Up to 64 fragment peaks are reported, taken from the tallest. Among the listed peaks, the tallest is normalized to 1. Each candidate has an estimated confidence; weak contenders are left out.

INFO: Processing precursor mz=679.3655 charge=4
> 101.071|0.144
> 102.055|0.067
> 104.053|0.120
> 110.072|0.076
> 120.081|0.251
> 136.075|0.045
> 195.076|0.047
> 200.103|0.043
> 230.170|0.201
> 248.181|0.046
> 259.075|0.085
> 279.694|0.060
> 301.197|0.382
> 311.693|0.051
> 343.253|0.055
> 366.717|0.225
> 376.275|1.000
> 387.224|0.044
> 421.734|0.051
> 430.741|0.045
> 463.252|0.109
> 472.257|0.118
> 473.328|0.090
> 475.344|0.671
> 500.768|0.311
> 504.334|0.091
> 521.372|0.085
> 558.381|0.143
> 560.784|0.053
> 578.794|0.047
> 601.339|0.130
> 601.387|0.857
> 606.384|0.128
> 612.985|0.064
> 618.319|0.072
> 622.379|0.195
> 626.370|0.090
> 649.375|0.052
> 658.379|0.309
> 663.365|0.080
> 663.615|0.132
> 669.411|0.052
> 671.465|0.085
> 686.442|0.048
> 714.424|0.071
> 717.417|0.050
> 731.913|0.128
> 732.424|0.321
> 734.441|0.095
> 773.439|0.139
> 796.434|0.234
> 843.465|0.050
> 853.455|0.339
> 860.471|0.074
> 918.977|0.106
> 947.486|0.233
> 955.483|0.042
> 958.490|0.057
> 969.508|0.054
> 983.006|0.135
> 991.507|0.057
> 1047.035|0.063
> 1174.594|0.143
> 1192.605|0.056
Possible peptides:
1. [TMT6plex]-EIELEDK[TMT6plex]FENMGAQM[Oxidation]VK[TMT6plex] 0.75
2. [TMT6plex]-EIELEDK[TMT6plex]FENM[Oxidation]GAQMVK[TMT6plex] 0.25
Protein's organism: Oceanidesulfovibrio marinus
Neutral mass: 2713.433 Da
Peaks accounted for for the leading candidate: 101.071 immonium Q, 102.055 immonium E, 104.053 immonium M, 120.081 immonium F, 200.103 internal AQ, 230.170 cleaved tag, 279.694 y3-CH4SO^2, 311.693 y3^2, 376.275 y1, 475.344 y2, 558.381 y3-CH4SO, 601.339 b3, 622.379 y3, 649.375 b7-H2O^2, 658.379 b7^2, 663.365 precursor-CH4SO^4, 663.615 precursor-CH4SO^4+i, 686.442 y4-CH4SO, 714.424 b4, 731.913 b8^2, 796.434 b9^2, 843.465 b5, 853.455 b10^2, 918.977 b11^2, 947.486 b12^2, 958.490 b6, 983.006 b13^2, 1047.035 b14^2
Looks chimeric with: [TMT6plex]-LPDAFSTGSSIMPQK[TMT6plex] (3+), giving 504.334 y2, 601.387 y3, 626.370 b4, 732.424 y4, 773.439 b5, 860.471 b6, 1192.605 b10

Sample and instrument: The sample analysed here came from Oceanidesulfovibrio marinus. Conditions of this sample: run type: fraction series; strain: CS1; material: cells. Peptides were produced with trypsin as the protease. Tandem mass spectra were obtained on Q Exactive Plus by means of HCD fragmentation.